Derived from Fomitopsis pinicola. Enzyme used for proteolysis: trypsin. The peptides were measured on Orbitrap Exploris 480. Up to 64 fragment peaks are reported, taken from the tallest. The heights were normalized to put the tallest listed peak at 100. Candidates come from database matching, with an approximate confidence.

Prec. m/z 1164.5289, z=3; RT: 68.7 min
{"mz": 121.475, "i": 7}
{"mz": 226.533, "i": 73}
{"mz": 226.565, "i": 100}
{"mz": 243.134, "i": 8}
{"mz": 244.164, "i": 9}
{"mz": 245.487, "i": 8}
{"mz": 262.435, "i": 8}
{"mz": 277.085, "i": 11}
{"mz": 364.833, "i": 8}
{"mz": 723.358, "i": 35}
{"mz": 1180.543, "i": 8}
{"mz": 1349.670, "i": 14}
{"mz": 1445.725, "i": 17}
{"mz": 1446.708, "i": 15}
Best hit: EIEM(+15.99)FGSDFSGFKPEAEEPPAGSVTETSSSTPK, probability 60%
Measured neutral mass: 3490.565 Da
Peak annotations: 244.164 (y2); 1445.725 (y15); 723.358 (y15²⁺); 243.134 (b2)